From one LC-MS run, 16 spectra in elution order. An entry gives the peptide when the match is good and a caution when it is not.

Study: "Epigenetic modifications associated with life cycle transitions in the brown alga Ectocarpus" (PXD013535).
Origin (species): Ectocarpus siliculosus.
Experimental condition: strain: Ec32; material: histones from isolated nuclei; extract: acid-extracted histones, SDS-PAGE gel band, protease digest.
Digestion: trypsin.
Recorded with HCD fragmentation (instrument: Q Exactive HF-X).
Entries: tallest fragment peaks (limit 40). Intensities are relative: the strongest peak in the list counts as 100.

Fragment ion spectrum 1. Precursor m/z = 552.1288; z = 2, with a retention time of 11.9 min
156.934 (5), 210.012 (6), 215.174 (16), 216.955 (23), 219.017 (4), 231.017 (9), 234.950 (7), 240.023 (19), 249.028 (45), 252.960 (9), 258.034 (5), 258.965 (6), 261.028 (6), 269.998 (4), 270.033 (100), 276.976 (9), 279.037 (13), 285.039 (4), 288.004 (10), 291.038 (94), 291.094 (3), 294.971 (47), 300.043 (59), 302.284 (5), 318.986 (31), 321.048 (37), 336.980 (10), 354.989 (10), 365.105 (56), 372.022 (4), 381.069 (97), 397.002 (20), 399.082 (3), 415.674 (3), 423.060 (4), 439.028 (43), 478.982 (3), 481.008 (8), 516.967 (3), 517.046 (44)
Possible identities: none found
Observed mass: 1102.243 Da

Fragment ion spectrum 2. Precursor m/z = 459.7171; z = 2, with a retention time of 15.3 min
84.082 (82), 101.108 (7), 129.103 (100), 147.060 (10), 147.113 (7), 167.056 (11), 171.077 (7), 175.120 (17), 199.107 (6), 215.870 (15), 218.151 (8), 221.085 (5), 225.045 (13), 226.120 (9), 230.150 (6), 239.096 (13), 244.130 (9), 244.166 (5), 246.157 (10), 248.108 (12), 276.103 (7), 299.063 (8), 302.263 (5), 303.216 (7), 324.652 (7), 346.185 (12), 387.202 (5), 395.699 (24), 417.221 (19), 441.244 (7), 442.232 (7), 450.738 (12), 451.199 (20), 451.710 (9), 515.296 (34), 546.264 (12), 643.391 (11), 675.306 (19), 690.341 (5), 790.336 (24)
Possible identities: {"KDEEAGGGR": "99%"}
Mods: none
Elemental formula: C35H59N13O16
Observed mass: 917.420 Da
Peak labels:
84.082 82 imm. K-NH3
101.108 7 a1
129.103 100 unknown
147.060 10 unknown
147.113 7 unknown
167.056 11 unknown
171.077 7 unknown
175.120 17 y1
199.107 6 unknown
215.870 15 unknown
218.151 8 unknown
221.085 5 unknown
225.045 13 unknown
226.120 9 b2-H2O
230.150 6 unknown
239.096 13 unknown
244.130 9 b2
244.166 5 unknown
246.157 10 unknown
248.108 12 unknown
276.103 7 unknown
299.063 8 unknown
302.263 5 unknown
303.216 7 unknown
324.652 7 unknown
346.185 12 y4
387.202 5 unknown
395.699 24 unknown
417.221 19 y5
441.244 7 unknown
442.232 7 unknown
450.738 12 unknown
451.199 20 unknown
451.710 9 unknown
515.296 34 unknown
546.264 12 y6
643.391 11 unknown
675.306 19 y7
690.341 5 unknown
790.336 24 y8

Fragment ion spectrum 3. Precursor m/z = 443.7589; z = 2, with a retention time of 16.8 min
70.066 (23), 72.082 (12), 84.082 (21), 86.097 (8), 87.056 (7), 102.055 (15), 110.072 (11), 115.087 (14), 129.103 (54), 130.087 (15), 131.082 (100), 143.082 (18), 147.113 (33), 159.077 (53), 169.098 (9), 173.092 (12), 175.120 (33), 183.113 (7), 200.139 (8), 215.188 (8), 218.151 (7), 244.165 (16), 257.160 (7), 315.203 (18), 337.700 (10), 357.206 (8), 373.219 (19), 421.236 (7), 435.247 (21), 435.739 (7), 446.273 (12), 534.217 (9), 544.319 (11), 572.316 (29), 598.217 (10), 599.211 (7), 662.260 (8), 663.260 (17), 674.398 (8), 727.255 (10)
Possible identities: {"RNTTVPAK": "60%"}
Observed mass: 885.503 Da
Peak labels:
70.066 23 imm. P
72.082 12 imm. V
84.082 21 imm. K-NH3
86.097 8 unknown
87.056 7 imm. N
102.055 15 unknown
110.072 11 unknown
115.087 14 unknown
129.103 54 y1-H2O
130.087 15 y1-NH3
131.082 100 unknown
143.082 18 unknown
147.113 33 y1
159.077 53 unknown
169.098 9 unknown
173.092 12 unknown
175.120 33 unknown
183.113 7 unknown
200.139 8 y2-H2O
215.188 8 unknown
218.151 7 y2
244.165 16 unknown
257.160 7 unknown
315.203 18 y3
337.700 10 unknown
357.206 8 unknown
373.219 19 unknown
421.236 7 unknown
435.247 21 precursor-NH3 2+
435.739 7 unknown
446.273 12 unknown
534.217 9 unknown
544.319 11 a5
572.316 29 b5
598.217 10 unknown
599.211 7 unknown
662.260 8 unknown
663.260 17 unknown
674.398 8 unknown
727.255 10 unknown

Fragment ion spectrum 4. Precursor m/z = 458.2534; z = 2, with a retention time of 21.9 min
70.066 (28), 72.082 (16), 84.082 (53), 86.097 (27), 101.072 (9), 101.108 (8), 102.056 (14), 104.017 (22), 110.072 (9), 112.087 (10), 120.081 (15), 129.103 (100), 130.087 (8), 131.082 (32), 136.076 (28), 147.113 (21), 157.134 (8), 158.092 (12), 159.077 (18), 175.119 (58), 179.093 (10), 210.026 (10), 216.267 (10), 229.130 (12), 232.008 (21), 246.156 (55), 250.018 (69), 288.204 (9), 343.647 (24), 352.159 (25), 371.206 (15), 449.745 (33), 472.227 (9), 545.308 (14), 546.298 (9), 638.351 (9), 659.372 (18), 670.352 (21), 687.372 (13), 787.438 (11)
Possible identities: {"RVDGLEAR": "55%"}
Observed mass: 914.492 Da
Peak labels:
70.066 28 unknown
72.082 16 imm. V
84.082 53 unknown
86.097 27 imm. L/I
101.072 9 unknown
101.108 8 unknown
102.056 14 imm. E
104.017 22 unknown
110.072 9 unknown
112.087 10 imm. R-NH3
120.081 15 unknown
129.103 100 unknown
130.087 8 unknown
131.082 32 unknown
136.076 28 unknown
147.113 21 unknown
157.134 8 unknown
158.092 12 y1-NH3
159.077 18 unknown
175.119 58 y1
179.093 10 unknown
210.026 10 unknown
216.267 10 unknown
229.130 12 y2-NH3
232.008 21 unknown
246.156 55 y2
250.018 69 unknown
288.204 9 unknown
343.647 24 unknown
352.159 25 unknown
371.206 15 b3
449.745 33 precursor-NH3 2+
472.227 9 unknown
545.308 14 y5
546.298 9 unknown
638.351 9 unknown
659.372 18 unknown
670.352 21 b6
687.372 13 unknown
787.438 11 unknown

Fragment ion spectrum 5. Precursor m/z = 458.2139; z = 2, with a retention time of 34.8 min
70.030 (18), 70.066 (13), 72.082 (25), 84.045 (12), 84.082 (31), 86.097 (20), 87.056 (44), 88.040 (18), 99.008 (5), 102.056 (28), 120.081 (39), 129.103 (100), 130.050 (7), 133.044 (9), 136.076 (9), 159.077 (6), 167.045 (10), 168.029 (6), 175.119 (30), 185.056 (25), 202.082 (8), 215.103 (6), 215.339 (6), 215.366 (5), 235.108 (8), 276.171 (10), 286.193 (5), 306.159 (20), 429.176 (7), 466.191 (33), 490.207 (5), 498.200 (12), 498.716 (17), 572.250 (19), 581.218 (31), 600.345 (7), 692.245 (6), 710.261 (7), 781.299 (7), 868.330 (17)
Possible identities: no peptide assigned
Observed mass: 914.413 Da

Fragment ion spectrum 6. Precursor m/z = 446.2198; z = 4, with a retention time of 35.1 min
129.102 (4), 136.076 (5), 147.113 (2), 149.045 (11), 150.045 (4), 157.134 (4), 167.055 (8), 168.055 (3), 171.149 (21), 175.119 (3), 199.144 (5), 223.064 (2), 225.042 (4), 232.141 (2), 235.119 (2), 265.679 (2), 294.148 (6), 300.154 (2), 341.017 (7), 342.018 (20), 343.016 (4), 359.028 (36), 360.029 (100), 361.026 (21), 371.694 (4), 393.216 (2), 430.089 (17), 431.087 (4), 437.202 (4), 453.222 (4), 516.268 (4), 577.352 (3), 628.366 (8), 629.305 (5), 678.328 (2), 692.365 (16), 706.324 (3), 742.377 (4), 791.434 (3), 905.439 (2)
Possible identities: unknown
Observed mass: 1780.850 Da

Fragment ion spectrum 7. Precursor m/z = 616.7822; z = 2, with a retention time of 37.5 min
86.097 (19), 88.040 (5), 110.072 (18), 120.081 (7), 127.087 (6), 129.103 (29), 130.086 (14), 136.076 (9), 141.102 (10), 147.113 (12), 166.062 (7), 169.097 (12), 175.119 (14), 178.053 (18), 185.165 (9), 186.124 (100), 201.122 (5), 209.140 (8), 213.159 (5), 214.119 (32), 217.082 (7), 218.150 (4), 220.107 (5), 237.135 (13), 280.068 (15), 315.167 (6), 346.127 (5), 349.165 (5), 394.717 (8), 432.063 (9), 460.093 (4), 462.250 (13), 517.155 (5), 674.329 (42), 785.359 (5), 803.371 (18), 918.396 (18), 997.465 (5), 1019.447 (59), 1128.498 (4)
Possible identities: {"NVTDEPDIC(+57.02)R(+14.02)": "95%"}
Mods: carbamidomethylation on C9 and methylation on R10
Elemental formula: C49H81N15O20S
Observed mass: 1231.550 Da
Peak labels:
86.097 19 imm. L/I
88.040 5 imm. D
110.072 18 unknown
120.081 7 unknown
127.087 6 unknown
129.103 29 unknown
130.086 14 unknown
136.076 9 unknown
141.102 10 unknown
147.113 12 unknown
166.062 7 unknown
169.097 12 unknown
175.119 14 unknown
178.053 18 unknown
185.165 9 unknown
186.124 100 a2
201.122 5 internal-VT
209.140 8 unknown
213.159 5 unknown
214.119 32 b2
217.082 7 internal-TD
218.150 4 unknown
220.107 5 unknown
237.135 13 unknown
280.068 15 unknown
315.167 6 b3
346.127 5 internal-TDE
349.165 5 y2
394.717 8 unknown
432.063 9 unknown
460.093 4 unknown
462.250 13 y3
517.155 5 unknown
674.329 42 y5
785.359 5 y6-H2O
803.371 18 y6
918.396 18 y7
997.465 5 unknown
1019.447 59 y8
1128.498 4 unknown

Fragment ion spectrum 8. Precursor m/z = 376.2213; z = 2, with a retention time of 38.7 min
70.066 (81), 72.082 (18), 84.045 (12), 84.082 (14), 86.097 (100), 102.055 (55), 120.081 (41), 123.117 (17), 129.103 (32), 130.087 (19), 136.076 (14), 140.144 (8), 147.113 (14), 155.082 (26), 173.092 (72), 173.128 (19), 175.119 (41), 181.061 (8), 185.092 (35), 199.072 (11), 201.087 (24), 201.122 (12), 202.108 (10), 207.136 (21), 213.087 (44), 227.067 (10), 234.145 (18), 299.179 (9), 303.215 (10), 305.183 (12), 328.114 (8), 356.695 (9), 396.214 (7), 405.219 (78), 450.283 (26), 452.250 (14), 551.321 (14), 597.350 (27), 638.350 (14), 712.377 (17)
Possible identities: {"LSVFASK": "95%"}
Mods: none
Elemental formula: C35H58N8O10
Observed mass: 750.428 Da
Peak labels:
70.066 81 unknown
72.082 18 imm. V
84.045 12 unknown
84.082 14 imm. K-NH3
86.097 100 imm. L/I
102.055 55 unknown
120.081 41 imm. F
123.117 17 unknown
129.103 32 y1-H2O
130.087 19 y1-NH3
136.076 14 unknown
140.144 8 unknown
147.113 14 y1
155.082 26 unknown
173.092 72 unknown
173.128 19 a2
175.119 41 unknown
181.061 8 unknown
185.092 35 unknown
199.072 11 unknown
201.087 24 unknown
201.122 12 b2
202.108 10 unknown
207.136 21 unknown
213.087 44 unknown
227.067 10 unknown
234.145 18 y2
299.179 9 unknown
303.215 10 unknown
305.183 12 y3
328.114 8 unknown
356.695 9 unknown
396.214 7 unknown
405.219 78 unknown
450.283 26 unknown
452.250 14 y4
551.321 14 y5
597.350 27 unknown
638.350 14 y6
712.377 17 unknown

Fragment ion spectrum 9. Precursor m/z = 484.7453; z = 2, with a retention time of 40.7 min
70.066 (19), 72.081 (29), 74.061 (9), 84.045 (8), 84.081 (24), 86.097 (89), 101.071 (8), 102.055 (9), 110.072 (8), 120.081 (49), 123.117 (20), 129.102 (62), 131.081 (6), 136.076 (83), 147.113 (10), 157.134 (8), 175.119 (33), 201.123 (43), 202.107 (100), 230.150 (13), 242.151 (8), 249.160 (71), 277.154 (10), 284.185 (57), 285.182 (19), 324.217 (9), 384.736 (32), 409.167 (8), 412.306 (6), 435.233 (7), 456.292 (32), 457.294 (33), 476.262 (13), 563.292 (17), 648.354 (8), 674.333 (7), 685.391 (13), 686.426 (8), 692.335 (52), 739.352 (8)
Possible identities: {"YIESPGFR": "80%"}
Observed mass: 967.476 Da
Peak labels:
70.066 19 imm. P
72.081 29 unknown
74.061 9 unknown
84.045 8 imm. E-H2O
84.081 24 unknown
86.097 89 imm. L/I
101.071 8 unknown
102.055 9 imm. E
110.072 8 unknown
120.081 49 imm. F
123.117 20 unknown
129.102 62 unknown
131.081 6 unknown
136.076 83 imm. Y
147.113 10 unknown
157.134 8 unknown
175.119 33 y1
201.123 43 unknown
202.107 100 unknown
230.150 13 unknown
242.151 8 unknown
249.160 71 a2
277.154 10 b2
284.185 57 unknown
285.182 19 unknown
324.217 9 unknown
384.736 32 unknown
409.167 8 unknown
412.306 6 unknown
435.233 7 unknown
456.292 32 unknown
457.294 33 unknown
476.262 13 y4
563.292 17 y5
648.354 8 unknown
674.333 7 unknown
685.391 13 unknown
686.426 8 unknown
692.335 52 y6
739.352 8 unknown

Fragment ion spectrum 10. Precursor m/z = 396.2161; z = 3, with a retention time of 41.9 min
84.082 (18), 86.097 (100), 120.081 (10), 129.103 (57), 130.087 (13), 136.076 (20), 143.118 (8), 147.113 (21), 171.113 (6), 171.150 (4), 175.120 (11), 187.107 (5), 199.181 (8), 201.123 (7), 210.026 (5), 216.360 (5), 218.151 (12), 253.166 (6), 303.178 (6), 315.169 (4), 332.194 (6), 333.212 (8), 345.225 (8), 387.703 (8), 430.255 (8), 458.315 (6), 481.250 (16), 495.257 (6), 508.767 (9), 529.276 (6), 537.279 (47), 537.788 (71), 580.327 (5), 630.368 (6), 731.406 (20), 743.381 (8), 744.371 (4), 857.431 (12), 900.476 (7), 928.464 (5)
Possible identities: no confident match
Observed mass: 1185.626 Da

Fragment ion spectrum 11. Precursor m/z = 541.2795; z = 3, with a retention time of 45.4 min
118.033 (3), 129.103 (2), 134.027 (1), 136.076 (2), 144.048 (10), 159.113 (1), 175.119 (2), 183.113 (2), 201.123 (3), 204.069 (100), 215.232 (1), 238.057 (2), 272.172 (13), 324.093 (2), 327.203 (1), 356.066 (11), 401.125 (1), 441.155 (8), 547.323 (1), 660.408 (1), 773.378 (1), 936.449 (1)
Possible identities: {"EVSVYPTKAPYDPR": "25%"}
Observed mass: 1620.817 Da
Peak labels:
118.033 3 unknown
129.103 2 unknown
134.027 1 unknown
136.076 2 imm. Y
144.048 10 unknown
159.113 1 unknown
175.119 2 y1
183.113 2 unknown
201.123 3 a2
204.069 100 unknown
215.232 1 unknown
238.057 2 unknown
272.172 13 y2
324.093 2 unknown
327.203 1 unknown
356.066 11 unknown
401.125 1 unknown
441.155 8 unknown
547.323 1 unknown
660.408 1 unknown
773.378 1 unknown
936.449 1 unknown

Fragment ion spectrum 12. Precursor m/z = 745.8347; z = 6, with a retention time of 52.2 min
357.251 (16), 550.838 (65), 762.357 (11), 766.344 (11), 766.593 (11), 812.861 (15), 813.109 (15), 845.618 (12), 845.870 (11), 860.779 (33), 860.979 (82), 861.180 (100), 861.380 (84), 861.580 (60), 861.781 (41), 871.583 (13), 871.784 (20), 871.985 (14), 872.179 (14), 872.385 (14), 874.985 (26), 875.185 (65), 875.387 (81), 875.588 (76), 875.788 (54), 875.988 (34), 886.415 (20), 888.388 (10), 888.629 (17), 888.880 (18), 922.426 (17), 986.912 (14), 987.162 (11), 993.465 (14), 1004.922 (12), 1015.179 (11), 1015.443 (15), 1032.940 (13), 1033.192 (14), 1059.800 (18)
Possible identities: not identified
Observed mass: 4468.965 Da

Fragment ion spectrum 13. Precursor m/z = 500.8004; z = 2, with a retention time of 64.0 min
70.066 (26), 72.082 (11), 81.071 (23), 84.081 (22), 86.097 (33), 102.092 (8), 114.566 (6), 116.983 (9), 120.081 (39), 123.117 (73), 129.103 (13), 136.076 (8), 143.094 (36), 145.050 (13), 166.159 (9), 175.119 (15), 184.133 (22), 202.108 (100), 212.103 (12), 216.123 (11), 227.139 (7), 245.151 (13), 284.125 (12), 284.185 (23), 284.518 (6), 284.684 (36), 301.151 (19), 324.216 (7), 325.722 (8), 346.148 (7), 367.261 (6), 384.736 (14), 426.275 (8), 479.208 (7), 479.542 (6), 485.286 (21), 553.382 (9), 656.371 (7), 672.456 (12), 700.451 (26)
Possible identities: {"IRGLLFPNA": "40%"}
Observed mass: 999.586 Da
Peak labels:
70.066 26 imm. P
72.082 11 unknown
81.071 23 unknown
84.081 22 unknown
86.097 33 imm. L/I
102.092 8 unknown
114.566 6 unknown
116.983 9 unknown
120.081 39 imm. F
123.117 73 unknown
129.103 13 unknown
136.076 8 unknown
143.094 36 unknown
145.050 13 unknown
166.159 9 unknown
175.119 15 unknown
184.133 22 unknown
202.108 100 unknown
212.103 12 unknown
216.123 11 unknown
227.139 7 unknown
245.151 13 unknown
284.125 12 y3-NH3
284.185 23 unknown
284.518 6 unknown
284.684 36 unknown
301.151 19 y3
324.216 7 unknown
325.722 8 unknown
346.148 7 unknown
367.261 6 unknown
384.736 14 unknown
426.275 8 unknown
479.208 7 unknown
479.542 6 unknown
485.286 21 unknown
553.382 9 b5
656.371 7 unknown
672.456 12 a6
700.451 26 b6

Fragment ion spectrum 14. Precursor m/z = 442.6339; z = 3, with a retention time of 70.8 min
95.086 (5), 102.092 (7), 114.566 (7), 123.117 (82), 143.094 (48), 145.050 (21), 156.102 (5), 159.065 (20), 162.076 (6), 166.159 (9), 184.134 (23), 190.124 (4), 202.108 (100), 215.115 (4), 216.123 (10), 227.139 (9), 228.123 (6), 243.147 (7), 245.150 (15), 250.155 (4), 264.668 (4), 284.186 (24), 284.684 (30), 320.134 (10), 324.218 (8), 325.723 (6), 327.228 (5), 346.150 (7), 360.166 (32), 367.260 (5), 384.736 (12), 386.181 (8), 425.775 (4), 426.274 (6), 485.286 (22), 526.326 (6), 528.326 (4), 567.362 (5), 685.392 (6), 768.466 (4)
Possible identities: unknown
Observed mass: 1324.880 Da

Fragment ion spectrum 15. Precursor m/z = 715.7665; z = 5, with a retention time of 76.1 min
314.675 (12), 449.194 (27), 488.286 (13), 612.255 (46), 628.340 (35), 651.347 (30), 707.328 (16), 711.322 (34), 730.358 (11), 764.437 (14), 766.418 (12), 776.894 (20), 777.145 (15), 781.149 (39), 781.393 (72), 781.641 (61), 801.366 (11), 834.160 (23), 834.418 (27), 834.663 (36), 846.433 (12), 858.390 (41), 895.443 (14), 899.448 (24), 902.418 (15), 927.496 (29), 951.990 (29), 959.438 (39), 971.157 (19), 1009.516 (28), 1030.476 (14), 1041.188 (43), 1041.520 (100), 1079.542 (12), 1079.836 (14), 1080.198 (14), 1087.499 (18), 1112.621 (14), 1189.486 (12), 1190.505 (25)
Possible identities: unassigned
Observed mass: 3573.796 Da

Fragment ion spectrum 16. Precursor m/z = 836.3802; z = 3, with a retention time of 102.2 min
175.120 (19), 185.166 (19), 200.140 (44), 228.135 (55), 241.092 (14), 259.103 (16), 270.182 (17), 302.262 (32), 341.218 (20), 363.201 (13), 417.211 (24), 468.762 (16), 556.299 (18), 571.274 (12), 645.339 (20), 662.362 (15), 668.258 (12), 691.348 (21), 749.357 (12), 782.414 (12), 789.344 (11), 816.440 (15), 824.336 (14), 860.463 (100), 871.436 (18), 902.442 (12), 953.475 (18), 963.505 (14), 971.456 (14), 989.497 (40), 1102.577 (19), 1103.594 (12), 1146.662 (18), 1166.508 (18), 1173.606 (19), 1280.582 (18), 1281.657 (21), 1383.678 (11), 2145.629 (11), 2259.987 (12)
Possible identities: unassigned
Observed mass: 2506.119 Da